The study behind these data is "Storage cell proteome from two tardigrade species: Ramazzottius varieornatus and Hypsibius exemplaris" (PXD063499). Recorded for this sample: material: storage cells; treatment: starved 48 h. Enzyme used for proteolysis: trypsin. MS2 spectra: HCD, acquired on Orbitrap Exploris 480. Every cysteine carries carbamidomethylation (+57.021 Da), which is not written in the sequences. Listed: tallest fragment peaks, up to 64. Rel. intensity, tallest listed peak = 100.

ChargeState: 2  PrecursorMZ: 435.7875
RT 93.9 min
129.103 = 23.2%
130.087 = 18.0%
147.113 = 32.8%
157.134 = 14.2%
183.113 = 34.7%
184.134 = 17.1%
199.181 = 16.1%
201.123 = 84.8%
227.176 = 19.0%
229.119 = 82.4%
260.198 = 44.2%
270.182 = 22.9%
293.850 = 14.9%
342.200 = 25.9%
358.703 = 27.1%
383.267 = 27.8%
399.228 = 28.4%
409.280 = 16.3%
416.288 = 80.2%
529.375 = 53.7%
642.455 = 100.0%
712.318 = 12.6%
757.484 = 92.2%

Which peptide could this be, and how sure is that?
LDLIGVLK, 0.99

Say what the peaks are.
| m/z | ion |
|---|---|
| 147.113 | y1+ |
| 260.198 | y2+ |
| 416.288 | y4+ |
| 529.375 | y5+ |
| 642.455 | y6+ |
| 757.484 | y7+ |
| 229.119 | b2+ |
| 342.200 | b3+ |
| 129.103 | y1-H2O+ |
| 130.087 | y1-NH3+ |
| 201.123 | a2+ |
| 199.181 | LI-CO internal |
| 227.176 | LI internal |
| 270.182 | IGV internal |
| 383.267 | LIGV internal |
| 399.228 | DLIG internal |

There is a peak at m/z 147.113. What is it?
You are looking at y1+ at m/z 147.113, which corresponds to the last residue (K), charge 1+.

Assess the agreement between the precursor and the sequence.
Against the calculated m/z of 435.7866, the error is +2.1 ppm.